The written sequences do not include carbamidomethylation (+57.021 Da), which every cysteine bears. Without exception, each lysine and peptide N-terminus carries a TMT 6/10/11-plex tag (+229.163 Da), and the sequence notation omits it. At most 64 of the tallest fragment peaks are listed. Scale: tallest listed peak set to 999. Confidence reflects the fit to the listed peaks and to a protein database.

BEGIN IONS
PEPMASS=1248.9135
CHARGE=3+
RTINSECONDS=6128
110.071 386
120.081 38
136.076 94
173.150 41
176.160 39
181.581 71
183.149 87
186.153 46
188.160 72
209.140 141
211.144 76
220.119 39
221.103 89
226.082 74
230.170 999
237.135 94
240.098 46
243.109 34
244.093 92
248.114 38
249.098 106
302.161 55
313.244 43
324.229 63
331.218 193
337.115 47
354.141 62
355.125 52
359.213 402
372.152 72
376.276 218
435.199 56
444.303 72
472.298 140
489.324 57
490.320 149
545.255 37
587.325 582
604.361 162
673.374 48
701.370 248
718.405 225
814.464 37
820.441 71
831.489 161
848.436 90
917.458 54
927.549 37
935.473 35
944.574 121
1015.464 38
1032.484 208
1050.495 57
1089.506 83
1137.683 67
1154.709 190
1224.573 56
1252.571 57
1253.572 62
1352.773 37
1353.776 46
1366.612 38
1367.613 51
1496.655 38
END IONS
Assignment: ELDNFS(+79.97)DGYNEQNEQHVM(+15.99)DPILLNNNK [0.95]; alternatively ELDNFSDGY(+79.97)NEQNEQHVM(+15.99)DPILLNNNK [0.05]
Modifications: phosphorylation on S6 and oxidation on M18 | Theoretical neutral mass: 3743.7180 Da | Explained intensity: 84% | Source protein: Repetitive organellar protein (ROPE, O96133) | Residues: 1802-1828 | Organism: Plasmodium falciparum | Observed mass: 3743.719 Da | Residues the ladder does not order: S6-D19, P20-I21
Fragment ions (first sequence): 230.170 (tag ion); 587.325 (b3); 359.213 (b1); 110.071 (imm H); 701.370 (b4); 718.405 (y4); 376.276 (y1); 1032.484 (b7-H3PO4); 331.218 (a1); 1154.709 (y8); 604.361 (y3); 831.489 (y5); 490.320 (y2); 209.140 (internal HV-CO); 472.298 (b2); 944.574 (y6); 136.076 (imm Y); 237.135 (internal HV); 244.093 (internal NE); 848.436 (b5); 183.149 (internal PI-CO); 1089.506 (b8-H3PO4); 211.144 (internal PI); 226.082 (internal NE-H2O); 372.152 (internal NEQ); 444.303 (a2); 820.441 (a5); 1137.683 (y8-NH3); 324.229 (internal PIL); 1253.572 (b9-H3PO4 iso1); 354.141 (internal NEQ-H2O); 1252.571 (b9-H3PO4); 917.458 (b6-H3PO4); 1367.613 (b10-H3PO4 iso1); 673.374 (a4); 1353.776 (y10-CH4SO iso1); 120.081 (imm F); 1366.612 (b10-H3PO4); 1352.773 (y10-CH4SO); 814.464 (y5-NH3); 927.549 (y6-NH3); 243.109 (internal QN)

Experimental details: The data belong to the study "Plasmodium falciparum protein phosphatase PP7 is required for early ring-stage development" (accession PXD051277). The sample was prepared from Plasmodium falciparum 3D7. Sample conditions: strain: 3D7 DiCre PP7-HA:loxP; material: schizonts (saponin-lysed parasite pellet); medium: RPMI 1640 with Albumax II in human erythrocytes; extract: SMOAC phosphopeptide enrichment, basic reversed-phase fractionation; tmt channels: vehicle (DMSO) vs rapamycin-induced PP7 disruption, 5 each; fraction: fraction 4. Proteins were cut into peptides with trypsin. Instrument: Orbitrap Eclipse (fragmentation by HCD).